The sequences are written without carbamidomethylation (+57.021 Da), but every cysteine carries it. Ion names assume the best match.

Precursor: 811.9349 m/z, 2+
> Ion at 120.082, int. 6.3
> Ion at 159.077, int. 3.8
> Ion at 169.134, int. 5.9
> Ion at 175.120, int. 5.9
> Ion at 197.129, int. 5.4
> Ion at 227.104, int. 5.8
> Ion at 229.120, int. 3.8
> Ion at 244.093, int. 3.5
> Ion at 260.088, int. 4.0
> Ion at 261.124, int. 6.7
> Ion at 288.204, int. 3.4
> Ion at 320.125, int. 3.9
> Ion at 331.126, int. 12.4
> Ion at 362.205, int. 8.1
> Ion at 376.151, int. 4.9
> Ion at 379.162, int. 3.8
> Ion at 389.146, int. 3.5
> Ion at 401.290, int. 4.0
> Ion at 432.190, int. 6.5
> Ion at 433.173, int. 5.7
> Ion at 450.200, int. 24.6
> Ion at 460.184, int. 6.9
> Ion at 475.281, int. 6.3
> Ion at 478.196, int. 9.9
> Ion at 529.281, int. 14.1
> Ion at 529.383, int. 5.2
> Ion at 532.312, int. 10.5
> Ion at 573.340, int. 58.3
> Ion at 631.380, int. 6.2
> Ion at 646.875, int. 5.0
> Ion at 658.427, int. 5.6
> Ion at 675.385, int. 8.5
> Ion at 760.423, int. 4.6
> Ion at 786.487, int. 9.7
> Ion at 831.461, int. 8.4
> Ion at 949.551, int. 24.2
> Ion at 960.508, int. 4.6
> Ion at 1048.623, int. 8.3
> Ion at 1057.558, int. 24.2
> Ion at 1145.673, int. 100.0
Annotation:
* 175.120 = y(1) +R
* 288.204 = y(2) +I
* 401.290 = y(3) +I
* 529.383 = y(4) +K
* 658.427 = y(5) +E
* 786.487 = y(6) +Q
* 949.551 = y(7) +Y
* 475.281 = y(7)++
* 1048.623 = y(8) +V
* 1145.673 = y(9) +P
* 573.340 = y(9)++
* 646.875 = y(10)++ +F
* 675.385 = y(11)++ +G
* 159.077 = b(2) +AS
* 331.126 = b(4) +DG
* 478.196 = b(5) +F
* 460.184 = b(5)-H2O
* 450.200 = a(5)
* 169.134 = int PV-CO
* 197.129 = int PV
* 260.088 = int SDG
* 320.125 = int DGF
* 120.082 = imm. F
Candidates:
1) ASDGFPVYQEKIIR: 99%
Modified residues: none; Formula: C74H115N19O22; Error: +5.4 ppm; Cleavages seen: 12 of 13; Protein's organism: Homo sapiens; Order not fixed by the main ion series: A1-S2

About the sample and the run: This sample is of Homo sapiens origin. Cleavage enzyme: trypsin. Acquired with HCD fragmentation.